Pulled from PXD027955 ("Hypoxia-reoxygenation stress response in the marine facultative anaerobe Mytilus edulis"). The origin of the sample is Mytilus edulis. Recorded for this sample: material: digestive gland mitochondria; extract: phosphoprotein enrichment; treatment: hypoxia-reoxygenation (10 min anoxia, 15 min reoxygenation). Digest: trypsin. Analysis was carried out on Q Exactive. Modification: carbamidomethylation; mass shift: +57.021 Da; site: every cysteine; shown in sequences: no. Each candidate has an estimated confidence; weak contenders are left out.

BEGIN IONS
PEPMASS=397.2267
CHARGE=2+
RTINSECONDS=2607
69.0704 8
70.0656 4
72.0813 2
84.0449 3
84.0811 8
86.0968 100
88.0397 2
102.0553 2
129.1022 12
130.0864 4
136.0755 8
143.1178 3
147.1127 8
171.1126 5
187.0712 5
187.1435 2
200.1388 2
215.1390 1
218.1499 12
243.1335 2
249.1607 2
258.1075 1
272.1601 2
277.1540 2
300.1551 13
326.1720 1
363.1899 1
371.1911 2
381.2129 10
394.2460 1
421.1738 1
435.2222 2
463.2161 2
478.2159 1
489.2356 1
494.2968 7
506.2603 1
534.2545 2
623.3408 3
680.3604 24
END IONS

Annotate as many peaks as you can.
147.1127 y1, 218.1499 y2, 381.2129 y3, 494.2968 y4, 623.3408 y5, 680.3604 y6, 171.1126 b2, 300.1551 b3, 129.1022 y1-18, 130.0864 y1-17, 200.1388 y2-18, 143.1178 a2, 272.1601 a3, 187.0712 GE internal, 215.1390 EL-28 internal, 243.1335 EL internal, 249.1607 LY-28 internal, 277.1540 LY internal, 463.2161 GELY internal, 84.0449 E-18 immonium, 84.0811 K-17 immonium, 86.0968 L/I immonium, 102.0553 E immonium, 136.0755 Y immonium

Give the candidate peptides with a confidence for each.
IGELYAK
Assignment confidence: 99%
Close rivals: nothing close

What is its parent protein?
Amine oxidase (MEDL_63363, A0A8S3VA73), residues 773 to 779.

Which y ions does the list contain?
y1, y2, y3, y4, y5 and y6.

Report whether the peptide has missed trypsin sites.
Zero missed sites.

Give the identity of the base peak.
At m/z 86.0968: L/I immonium, corresponding to the immonium ion of leucine or isoleucine.